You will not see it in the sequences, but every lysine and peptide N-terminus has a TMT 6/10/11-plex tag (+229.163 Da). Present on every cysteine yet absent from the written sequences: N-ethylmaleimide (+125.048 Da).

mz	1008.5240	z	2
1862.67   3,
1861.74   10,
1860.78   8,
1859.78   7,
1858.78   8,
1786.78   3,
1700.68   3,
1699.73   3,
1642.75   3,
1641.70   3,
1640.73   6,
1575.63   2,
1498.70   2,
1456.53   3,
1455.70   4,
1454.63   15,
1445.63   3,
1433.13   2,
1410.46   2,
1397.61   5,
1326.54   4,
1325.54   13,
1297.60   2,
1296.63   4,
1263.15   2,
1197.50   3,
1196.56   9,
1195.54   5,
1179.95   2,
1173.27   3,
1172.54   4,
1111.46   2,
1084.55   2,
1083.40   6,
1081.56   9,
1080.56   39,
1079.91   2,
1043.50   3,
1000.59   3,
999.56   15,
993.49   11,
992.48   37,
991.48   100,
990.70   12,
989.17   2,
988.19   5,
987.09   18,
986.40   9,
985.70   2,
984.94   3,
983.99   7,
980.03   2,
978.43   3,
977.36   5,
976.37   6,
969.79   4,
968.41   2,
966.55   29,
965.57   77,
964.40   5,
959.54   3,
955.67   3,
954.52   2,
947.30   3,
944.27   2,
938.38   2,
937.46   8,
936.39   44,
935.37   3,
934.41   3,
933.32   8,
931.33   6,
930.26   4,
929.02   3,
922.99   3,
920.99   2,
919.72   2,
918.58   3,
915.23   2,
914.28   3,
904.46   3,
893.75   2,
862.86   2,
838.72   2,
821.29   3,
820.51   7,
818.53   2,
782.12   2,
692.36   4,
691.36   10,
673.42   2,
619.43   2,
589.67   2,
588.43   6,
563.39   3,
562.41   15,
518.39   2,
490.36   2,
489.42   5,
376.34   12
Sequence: SGGSTTTDFLEEWK (confidence 99%)
Modified residues: only the fixed ones; Calculated mass: 2015.0253 Da; Precursor mass error: +4.0 ppm; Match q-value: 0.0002; Residues whose order the peaks leave open: G3-S4
Matched peaks: 376.34 y1, 562.41 y2, 563.39 y2 13C, 673.42 y3-H2O, 691.36 y3, 820.51 y4, 936.39 b8, 937.46 b8 13C, 999.56 p-H2O^2+, 1080.56 y6, 1081.56 y6 13C, 1083.40 b9, 1084.55 b9 13C, 1195.54 y7, 1196.56 b10, 1197.50 b10 13C, 1296.63 y8, 1325.54 b11, 1326.54 b11 13C, 1397.61 y9, 1454.63 b12, 1455.70 b12 13C, 1498.70 y10, 1640.73 b13, 1641.70 b13 13C, 1642.75 y12, 1699.73 y13, 1700.68 y13 13C

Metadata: Sample: Mus musculus. Peptides were generated by digestion with trypsin. Recorded with CID fragmentation (instrument: LTQ Orbitrap Velos). Fragments were measured at unit resolution, so match them within 0.5 m/z.